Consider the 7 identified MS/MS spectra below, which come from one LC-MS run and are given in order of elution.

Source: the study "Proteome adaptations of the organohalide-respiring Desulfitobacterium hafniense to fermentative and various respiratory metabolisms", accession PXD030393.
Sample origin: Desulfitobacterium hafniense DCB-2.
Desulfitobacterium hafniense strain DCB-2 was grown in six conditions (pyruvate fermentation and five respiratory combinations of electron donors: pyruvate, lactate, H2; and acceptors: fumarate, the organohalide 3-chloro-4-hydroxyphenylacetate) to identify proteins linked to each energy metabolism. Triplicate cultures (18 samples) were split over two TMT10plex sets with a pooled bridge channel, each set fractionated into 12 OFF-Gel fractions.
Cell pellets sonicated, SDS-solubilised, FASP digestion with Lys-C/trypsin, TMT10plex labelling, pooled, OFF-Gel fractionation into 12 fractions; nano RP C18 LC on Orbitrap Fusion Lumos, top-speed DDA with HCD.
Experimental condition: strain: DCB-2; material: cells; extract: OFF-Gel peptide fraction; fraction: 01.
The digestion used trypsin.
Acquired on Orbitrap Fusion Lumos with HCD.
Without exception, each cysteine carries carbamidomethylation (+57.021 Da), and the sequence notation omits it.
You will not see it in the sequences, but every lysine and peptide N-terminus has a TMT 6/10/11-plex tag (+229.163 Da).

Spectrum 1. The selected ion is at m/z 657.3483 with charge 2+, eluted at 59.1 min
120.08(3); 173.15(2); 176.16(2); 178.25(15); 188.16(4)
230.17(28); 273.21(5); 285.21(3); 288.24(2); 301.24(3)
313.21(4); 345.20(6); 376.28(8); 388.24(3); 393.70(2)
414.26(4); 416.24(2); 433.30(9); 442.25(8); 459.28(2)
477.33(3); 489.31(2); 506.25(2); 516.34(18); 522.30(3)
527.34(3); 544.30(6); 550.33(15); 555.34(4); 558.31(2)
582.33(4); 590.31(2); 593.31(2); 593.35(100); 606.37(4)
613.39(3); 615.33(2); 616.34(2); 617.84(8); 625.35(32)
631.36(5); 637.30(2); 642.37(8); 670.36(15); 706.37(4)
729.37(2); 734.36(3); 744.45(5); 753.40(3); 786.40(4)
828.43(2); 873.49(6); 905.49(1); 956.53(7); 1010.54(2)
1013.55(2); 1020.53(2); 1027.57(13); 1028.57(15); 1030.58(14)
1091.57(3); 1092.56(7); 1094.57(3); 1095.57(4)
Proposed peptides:
1. M[Oxidation]ELDM[Oxidation]GK [highly likely, 90%]
Modified residues: oxidation on M1 and oxidation on M5
Molecular formula: C49[13C]8H98N10[15N]2O18S2
Taxon: Desulfitobacterium hafniense
Assignments: p-CH4SO 2+ 625.35 | intact tag 230.17 | y3-CH4SO 516.34 | b4-CH4SO 670.36 | y2 433.30 | y1 376.28 | b2-CH4SO 442.25 | y6-CH4SO 873.49 | y4-CH4SO 631.36 | y5-CH4SO 744.45 | a4 706.37 | b3-CH4SO 555.34 | b4 734.36 | b2 506.25

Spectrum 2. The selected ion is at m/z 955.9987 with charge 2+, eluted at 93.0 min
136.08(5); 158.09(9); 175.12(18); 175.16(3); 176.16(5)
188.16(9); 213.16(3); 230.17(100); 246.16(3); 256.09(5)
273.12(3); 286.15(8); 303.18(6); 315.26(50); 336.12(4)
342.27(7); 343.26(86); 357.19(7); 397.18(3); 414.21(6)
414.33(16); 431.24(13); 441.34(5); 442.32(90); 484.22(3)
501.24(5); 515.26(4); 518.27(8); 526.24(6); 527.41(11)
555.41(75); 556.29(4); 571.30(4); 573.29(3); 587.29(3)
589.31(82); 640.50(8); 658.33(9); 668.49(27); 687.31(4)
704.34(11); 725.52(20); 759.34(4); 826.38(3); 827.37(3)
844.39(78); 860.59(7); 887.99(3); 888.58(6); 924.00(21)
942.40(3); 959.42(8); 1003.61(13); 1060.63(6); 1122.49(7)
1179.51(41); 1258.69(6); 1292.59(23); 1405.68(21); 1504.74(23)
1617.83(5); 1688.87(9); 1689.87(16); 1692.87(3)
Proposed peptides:
1. IVLIGYDGM[Oxidation]DASQGAR [almost certain, 99%]
Modified residues: oxidation on M9
Molecular formula: C79[13C]4H136N21[15N]O27S
Taxon: Desulfitobacterium hafniense
Assignments: intact tag 230.17 | b2 442.32 | b1 343.26 | y6 589.31 | y9-CH4SO 844.39 | b3 555.41 | a1 315.26 | y12-CH4SO 1179.51 | b4 668.49 | y13-CH4SO 1292.59 | y15-CH4SO 1504.74 | p-CH4SO 2+ 924.00 | y14-CH4SO 1405.68 | b5 725.52 | y1 175.12 | a2 414.33 | b7 1003.61 | y4 431.24 | y7 704.34 | a3 527.41 | y1-NH3 158.09 | a4 640.50 | y5 518.27 | y3-NH3 286.15 | y10-CH4SO 959.42 | y11-CH4SO 1122.49 | a6 860.59 | y3 303.18 | b10-CH4SO 1258.69 | b8 1060.63 | y4-NH3 414.21 | b6 888.58 | y5-NH3 501.24 | immonium Y 136.08 | y6-H2O 571.30 | int(GYD) 336.12 | y7-NH3 687.31 | int(VL) 213.16 | int(SQG) 273.12 | y2 246.16

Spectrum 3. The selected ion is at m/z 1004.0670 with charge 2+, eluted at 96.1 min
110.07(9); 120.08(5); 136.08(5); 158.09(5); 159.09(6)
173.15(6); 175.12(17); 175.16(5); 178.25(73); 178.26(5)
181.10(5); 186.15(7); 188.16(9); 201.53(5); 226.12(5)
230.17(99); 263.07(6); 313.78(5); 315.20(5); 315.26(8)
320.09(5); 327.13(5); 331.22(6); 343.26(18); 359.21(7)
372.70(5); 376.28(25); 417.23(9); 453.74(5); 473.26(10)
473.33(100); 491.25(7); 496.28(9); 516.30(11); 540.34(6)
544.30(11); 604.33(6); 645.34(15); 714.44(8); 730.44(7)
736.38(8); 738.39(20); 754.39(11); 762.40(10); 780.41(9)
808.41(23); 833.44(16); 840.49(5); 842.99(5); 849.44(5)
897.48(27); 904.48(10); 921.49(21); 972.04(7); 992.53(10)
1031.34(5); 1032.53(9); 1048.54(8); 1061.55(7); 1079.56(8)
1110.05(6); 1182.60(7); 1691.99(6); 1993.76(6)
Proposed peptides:
1. ENATYLASIAGVDPK [almost certain, 99%]
Modified residues: only the fixed ones
Molecular formula: C84[13C]8H149N19[15N]2O28
Taxon: Desulfitobacterium hafniense
Assignments: y2 473.33 | intact tag 230.17 | y1 376.28 | b5 808.41 | b6 921.49 | b4 645.34 | b3 544.30 | a3 516.30 | b2 473.26 | b7 992.53 | a5 780.41 | b8 1079.56 | b1 359.21 | b8-H2O 1061.55 | a1 331.22 | immonium Y 136.08

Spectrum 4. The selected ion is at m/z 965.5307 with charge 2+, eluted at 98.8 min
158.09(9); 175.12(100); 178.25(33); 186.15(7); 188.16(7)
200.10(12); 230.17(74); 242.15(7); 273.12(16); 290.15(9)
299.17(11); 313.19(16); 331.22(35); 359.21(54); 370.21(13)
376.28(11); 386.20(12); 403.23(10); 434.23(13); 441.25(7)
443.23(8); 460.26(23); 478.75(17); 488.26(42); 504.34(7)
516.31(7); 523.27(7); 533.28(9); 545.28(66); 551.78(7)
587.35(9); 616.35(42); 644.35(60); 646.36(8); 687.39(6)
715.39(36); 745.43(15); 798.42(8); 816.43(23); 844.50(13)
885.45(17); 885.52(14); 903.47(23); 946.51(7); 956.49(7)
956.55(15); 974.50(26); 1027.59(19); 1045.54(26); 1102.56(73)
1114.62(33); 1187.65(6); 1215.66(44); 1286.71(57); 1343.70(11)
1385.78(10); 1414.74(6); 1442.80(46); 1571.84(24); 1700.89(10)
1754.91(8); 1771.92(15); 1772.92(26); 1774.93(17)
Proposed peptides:
1. EEGVATSAAGIQAILDR [almost certain, 99%]
Modified residues: only the fixed ones
Molecular formula: C79[13C]4H141N22[15N]O29
Taxon: Desulfitobacterium hafniense
Assignments: y1 175.12 | intact tag 230.17 | b10 1102.56 | b3 545.28 | b4 644.35 | y13 1286.71 | b1 359.21 | y15 1442.80 | a4 616.35 | b2 488.26 | b5 715.39 | a1 331.22 | y11 1114.62 | b8 974.50 | b9 1045.54 | y16 1571.84 | b6 816.43 | a2 460.26 | b7 903.47 | y10 1027.59 | b7-H2O 885.45 | int(IQA) 313.19 | y2-NH3 273.12 | y9 956.55 | y8 885.52 | int(AGIQ) 370.21 | y3-NH3 386.20 | int(QA) 200.10 | b12 1343.70 | int(GIQ) 299.17 | y3 403.23 | y14 1385.78 | y2 290.15 | y1-NH3 158.09 | y5 587.35 | b6-H2O 798.42 | b8-H2O 956.49 | y4 516.31 | a8 946.51 | int(IQ) 242.15 | b13 1414.74 | a5 687.39

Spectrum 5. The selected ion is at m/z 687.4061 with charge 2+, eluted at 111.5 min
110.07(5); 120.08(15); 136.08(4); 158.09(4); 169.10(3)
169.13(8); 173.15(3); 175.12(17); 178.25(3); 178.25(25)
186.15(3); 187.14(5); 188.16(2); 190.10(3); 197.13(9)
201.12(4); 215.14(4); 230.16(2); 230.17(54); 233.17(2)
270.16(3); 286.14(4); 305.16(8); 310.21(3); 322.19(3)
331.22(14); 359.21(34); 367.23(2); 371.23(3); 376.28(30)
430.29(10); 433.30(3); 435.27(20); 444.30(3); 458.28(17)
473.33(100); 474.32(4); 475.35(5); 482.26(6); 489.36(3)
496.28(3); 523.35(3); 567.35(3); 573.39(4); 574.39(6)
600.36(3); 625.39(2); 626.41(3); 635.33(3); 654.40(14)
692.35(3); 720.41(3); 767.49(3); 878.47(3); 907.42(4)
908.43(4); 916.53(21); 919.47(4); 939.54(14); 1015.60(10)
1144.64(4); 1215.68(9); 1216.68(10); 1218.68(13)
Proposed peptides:
1. EVPVIGDIFR [almost certain, 99%]
Modified residues: only the fixed ones
Molecular formula: C61[13C]4H105N14[15N]O17
Taxon: Desulfitobacterium hafniense
Assignments: intact tag 230.17 | b1 359.21 | y8 916.53 | y3 435.27 | b2 458.28 | y1 175.12 | immonium F 120.08 | a1 331.22 | b7 939.54 | b4 654.40 | y9 1015.60 | a2 430.29 | y2-NH3 305.16 | int(PVIGD) 482.26 | y1-NH3 158.09 | int(IGD) 286.14 | a4 626.41 | int(PVI) 310.21 | y2 322.19 | b5 767.49 | y6 720.41 | int(PVIG) 367.23

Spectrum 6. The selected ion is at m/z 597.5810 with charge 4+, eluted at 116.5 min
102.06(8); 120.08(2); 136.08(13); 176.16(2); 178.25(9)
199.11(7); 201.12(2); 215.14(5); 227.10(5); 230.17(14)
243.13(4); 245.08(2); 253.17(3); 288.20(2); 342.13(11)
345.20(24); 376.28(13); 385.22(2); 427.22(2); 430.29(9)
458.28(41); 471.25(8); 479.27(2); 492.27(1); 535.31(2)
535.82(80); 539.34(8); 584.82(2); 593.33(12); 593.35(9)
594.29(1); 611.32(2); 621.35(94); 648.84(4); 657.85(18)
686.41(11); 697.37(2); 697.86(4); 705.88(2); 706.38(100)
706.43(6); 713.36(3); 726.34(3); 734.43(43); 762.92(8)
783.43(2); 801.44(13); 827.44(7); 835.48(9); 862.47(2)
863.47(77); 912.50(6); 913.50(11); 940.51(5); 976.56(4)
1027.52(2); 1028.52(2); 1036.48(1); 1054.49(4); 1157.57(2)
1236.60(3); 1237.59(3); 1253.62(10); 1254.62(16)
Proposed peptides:
1. DLYIEIPEDIRDFYK [almost certain, 99%]
Modified residues: only the fixed ones
Molecular formula: C106[13C]8H173N21[15N]2O32
Taxon: Desulfitobacterium hafniense
Assignments: y9 2+ 706.38 | b3 621.35 | y6 2+ 535.82 | b5 863.47 | b4 734.43 | b2 458.28 | b1 345.20 | y8 2+ 657.85 | intact tag 230.17 | y4 801.44 | y1 376.28 | immonium Y 136.08 | y7 2+ 593.33 | int(PED) 342.13 | y3 686.41 | a5 835.48 | a3 593.35 | a2 430.29 | y9 3+ 471.25 | y2 539.34 | immonium E 102.06 | y10 2+ 762.92 | y11 2+ 827.44 | int(PE-CO) 199.11 | a4 706.43 | int(IE-CO) 215.14 | y5-NH3 940.51 | int(PE) 227.10 | b6 976.56 | int(IE) 243.13 | y8-H2O 2+ 648.84 | y9-NH3 2+ 697.86 | int(PEDIRD) 726.34 | immonium F 120.08 | y9-H2O 2+ 697.37 | int(DIR) 385.22 | y5 2+ 479.27 | y7-NH3 2+ 584.82 | int(PEDIR) 611.32 | int(ED) 245.08 | y4-H2O 783.43

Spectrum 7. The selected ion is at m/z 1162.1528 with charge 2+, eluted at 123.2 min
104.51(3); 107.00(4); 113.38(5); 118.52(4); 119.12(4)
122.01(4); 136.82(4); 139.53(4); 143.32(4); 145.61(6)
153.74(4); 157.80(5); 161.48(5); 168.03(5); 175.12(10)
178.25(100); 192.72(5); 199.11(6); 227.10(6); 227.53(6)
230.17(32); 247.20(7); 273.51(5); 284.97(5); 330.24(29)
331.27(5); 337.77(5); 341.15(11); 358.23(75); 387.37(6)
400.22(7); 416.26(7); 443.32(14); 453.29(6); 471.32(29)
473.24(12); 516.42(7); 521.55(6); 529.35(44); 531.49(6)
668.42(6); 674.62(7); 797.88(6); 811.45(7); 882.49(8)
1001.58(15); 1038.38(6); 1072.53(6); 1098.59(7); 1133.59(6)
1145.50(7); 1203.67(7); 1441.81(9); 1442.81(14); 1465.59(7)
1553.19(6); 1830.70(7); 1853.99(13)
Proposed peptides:
1. QLPENAPTLEPFLDLAIGR [highly likely, 90%]
Modified residues: only the fixed ones
Molecular formula: C103[13C]4H172N25[15N]O31
Taxon: Desulfitobacterium hafniense
Assignments: b1 358.23 | y5 529.35 | intact tag 230.17 | b2 471.32 | a1 330.24 | y9 1001.58 | a2 443.32 | y13 isotope 1442.81 | int(PFLD) 473.24 | int(PEN) 341.15 | y1 175.12 | y13 1441.81 | b6 882.49 | b5 811.45 | y4 416.26